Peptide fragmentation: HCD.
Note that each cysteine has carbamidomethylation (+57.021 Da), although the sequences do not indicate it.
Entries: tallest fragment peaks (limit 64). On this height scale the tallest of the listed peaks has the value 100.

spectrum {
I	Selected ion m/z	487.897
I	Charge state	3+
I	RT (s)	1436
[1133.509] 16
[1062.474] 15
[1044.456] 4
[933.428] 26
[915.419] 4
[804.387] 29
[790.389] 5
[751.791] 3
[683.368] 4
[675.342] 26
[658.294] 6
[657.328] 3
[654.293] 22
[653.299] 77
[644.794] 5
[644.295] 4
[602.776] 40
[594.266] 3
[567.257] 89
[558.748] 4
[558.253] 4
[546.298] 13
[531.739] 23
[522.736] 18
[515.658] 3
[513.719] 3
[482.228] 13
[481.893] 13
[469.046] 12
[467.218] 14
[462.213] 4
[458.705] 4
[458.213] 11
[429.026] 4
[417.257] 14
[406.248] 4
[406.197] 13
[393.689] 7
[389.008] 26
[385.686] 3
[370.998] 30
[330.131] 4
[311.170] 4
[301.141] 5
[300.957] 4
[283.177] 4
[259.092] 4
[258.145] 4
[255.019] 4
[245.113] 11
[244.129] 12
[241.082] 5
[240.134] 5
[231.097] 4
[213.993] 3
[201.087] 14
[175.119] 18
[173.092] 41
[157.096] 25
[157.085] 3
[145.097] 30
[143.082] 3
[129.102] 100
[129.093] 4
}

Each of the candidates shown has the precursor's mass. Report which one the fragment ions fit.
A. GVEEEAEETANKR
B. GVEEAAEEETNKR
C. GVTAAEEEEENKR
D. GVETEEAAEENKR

The answer is C. For the b and y ions, the match counts are 5 for A, 5 for B, 16 for C and 7 for D.

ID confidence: very strong, 99%
Ions assigned:
129.10 a2
143.08 int(AA)
145.10 int(TA-CO)
157.10 b2
173.09 int(TA)
175.12 y1
201.09 int(AE)
231.10 int(EE-CO)
240.13 b3-H2O
241.08 int(EE-H2O)
244.13 int(TAA)
258.15 b3
259.09 int(EE)
311.17 b4-H2O
330.13 int(AEE)
393.69 y6-H2O(2+)
417.26 y3
458.21 y7-H2O(2+)
458.71 y7-NH3(2+)
467.22 y7(2+)
481.89 precursor-H2O(3+)
482.23 precursor-NH3(3+)
522.74 y8-H2O(2+)
531.74 y8(2+)
546.30 y4
558.25 y9-H2O(2+)
558.75 y9-NH3(2+)
567.26 y9(2+)
594.27 y10-NH3(2+)
602.78 y10(2+)
644.30 b12(2+)
644.79 b12(2+) 13C
653.30 y11(2+)
657.33 y5-H2O
675.34 y5
804.39 y6
915.42 y7-H2O
933.43 y7
1044.46 y8-H2O
1062.47 y8
1133.51 y9